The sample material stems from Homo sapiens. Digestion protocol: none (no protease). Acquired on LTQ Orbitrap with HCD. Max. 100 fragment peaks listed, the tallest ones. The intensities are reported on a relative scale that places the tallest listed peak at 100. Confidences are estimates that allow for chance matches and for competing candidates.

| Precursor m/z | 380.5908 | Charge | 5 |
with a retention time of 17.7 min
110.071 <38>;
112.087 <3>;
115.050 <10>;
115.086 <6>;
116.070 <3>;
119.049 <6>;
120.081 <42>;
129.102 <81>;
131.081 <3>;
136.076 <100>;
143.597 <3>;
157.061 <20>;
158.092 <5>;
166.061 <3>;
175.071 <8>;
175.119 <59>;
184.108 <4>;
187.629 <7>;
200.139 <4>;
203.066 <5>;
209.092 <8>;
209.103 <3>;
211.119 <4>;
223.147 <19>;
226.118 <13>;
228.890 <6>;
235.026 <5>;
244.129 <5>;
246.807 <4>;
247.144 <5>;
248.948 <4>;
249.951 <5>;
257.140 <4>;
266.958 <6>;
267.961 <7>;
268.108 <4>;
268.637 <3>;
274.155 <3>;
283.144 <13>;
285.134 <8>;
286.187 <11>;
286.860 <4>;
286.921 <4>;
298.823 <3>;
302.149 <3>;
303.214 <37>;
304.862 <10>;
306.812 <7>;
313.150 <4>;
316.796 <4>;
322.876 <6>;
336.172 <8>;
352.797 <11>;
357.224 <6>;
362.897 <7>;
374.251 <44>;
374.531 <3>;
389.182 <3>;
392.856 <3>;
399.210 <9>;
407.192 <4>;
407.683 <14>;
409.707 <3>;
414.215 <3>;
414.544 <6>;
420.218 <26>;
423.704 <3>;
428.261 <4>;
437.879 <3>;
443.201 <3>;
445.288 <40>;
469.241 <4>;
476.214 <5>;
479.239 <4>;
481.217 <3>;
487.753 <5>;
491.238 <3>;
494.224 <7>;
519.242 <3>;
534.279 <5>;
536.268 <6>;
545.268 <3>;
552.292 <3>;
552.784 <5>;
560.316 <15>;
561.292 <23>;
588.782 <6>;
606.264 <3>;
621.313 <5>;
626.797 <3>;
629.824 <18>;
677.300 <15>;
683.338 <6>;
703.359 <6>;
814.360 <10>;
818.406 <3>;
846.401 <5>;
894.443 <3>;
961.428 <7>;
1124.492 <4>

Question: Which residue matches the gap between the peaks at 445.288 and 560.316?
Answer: Measured gap 115.028 versus residue mass 115.027: a match to aspartate (D).

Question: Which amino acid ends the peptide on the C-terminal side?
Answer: Arginine (R).

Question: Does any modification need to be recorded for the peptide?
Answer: No, none.

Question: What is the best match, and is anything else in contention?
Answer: SDKYFHARGNYDAAKR [99%]

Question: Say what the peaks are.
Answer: 110.071: H immonium, 112.087: R-NH3 immonium, 120.081: F immonium, 136.076: Y immonium, 143.597: y2-NH3²⁺, 158.092: y1-NH3, 175.071: a2, 175.119: y1, 187.629: y3²⁺, 200.139: internal AK, 203.066: b2, 209.103: internal HA, 223.147: y4²⁺, 244.129: internal DK, 257.140: internal FH-CO, 285.134: internal FH, 286.187: y2-NH3, 303.214: y2, 313.150: b3-H2O, 357.224: y3-NH3, 374.251: y3, 374.531: y10³⁺, 392.856: b10³⁺, 399.210: internal ARGN, 407.192: internal DKY, 420.218: y11³⁺, 428.261: y4-NH3, 445.288: y4, 469.241: y12³⁺, 476.214: b4-H2O, 491.238: internal RGNY, 494.224: b4, 552.292: y10-H2O²⁺, 552.784: y10-NH3²⁺, 560.316: y5, 561.292: y10²⁺, 588.782: b10²⁺, 621.313: y11-NH3²⁺, 629.824: y11²⁺, 703.359: y12²⁺, 894.443: y8

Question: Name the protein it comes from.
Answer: Serum amyloid A-1 protein (SAA1, P0DJI8), residues 50 to 65 (shared; other genes: 1).

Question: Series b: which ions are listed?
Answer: b2, b4 and b10.

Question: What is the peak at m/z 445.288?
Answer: The signal at m/z 445.288 corresponds to y4, namely the last 4 residues (AAKR), charge 1+.